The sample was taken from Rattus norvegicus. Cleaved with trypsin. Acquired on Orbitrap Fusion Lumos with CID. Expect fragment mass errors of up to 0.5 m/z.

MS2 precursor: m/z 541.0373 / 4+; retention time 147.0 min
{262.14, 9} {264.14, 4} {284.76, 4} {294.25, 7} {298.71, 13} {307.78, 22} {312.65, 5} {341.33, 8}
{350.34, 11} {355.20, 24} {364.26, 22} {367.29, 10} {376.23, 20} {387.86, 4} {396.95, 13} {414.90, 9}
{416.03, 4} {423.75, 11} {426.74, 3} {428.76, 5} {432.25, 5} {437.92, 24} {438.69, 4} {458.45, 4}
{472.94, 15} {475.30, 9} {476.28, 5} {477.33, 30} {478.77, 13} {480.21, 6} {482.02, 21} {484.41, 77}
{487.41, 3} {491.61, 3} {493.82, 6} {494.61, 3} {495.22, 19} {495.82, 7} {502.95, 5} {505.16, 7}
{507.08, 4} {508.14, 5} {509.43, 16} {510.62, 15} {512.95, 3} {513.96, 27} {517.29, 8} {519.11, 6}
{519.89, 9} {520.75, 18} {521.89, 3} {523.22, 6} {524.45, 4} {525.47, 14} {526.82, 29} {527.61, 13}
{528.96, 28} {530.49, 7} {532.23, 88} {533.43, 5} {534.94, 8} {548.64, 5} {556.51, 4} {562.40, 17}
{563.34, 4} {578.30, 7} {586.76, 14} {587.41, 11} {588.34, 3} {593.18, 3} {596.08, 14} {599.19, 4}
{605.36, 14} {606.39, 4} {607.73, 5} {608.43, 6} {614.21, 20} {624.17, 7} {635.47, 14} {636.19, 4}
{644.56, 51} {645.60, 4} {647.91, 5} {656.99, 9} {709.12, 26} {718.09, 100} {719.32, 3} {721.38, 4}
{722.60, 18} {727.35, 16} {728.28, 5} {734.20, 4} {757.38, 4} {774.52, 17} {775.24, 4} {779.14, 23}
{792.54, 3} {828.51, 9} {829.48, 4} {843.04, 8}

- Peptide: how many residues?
  A total of 14 residues.

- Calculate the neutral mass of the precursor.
  2160.120 Da; that is (m/z − 1.00728) times 4.

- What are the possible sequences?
  (+229.16)-HC(+57.02)SLFDVSHMLQTK(+229.16) (secure)

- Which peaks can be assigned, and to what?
  b3++ = 307.78; b4++ = 364.26; y1 = 376.23; y2 = 477.33; b6++ = 495.22; y8++ = 586.76; y3 = 605.36; y3 M+1 = 606.39; b3 = 614.21; y9++ = 644.56; b9++ = 656.99; y10++ = 718.09; b4 = 727.35; b4 M+1 = 728.28; y11++ = 774.52

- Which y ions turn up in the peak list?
  y1, y2, y3, y8, y9, y10 and y11.

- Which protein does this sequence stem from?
  Aminomethyltransferase (Amt, Q5XI85), residues 75 to 88.